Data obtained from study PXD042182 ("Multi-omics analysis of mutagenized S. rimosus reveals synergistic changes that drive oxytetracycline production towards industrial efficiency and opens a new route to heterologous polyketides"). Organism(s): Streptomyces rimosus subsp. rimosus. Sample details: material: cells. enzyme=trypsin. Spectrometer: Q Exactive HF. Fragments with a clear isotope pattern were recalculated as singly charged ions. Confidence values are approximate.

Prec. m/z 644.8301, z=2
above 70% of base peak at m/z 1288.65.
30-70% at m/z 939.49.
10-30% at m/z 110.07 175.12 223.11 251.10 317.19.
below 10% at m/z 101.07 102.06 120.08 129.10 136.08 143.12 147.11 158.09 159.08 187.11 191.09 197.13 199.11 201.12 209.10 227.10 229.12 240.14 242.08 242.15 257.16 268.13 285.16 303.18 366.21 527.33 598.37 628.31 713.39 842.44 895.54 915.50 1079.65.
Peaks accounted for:
175.12  y1+
527.33  y5+
598.37  y6+
713.39  y7+
842.44  y8+
939.49  y9+
251.10  b2+
158.09  y1-NH3+
223.11  a2+
1288.65  precursor+
240.14  internal-APA
102.06  immonium E
136.08  immonium Y
Interpretation: SYVPEDAPAAIR (99%)
Elemental formula: C57H89N15O19
Monoisotopic mass: 1287.6459 Da
Matched intensity: 64%
Bond coverage: 7 of 11
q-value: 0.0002
Protein's organism: Streptomyces rimosus
Neutral mass: 1287.646 Da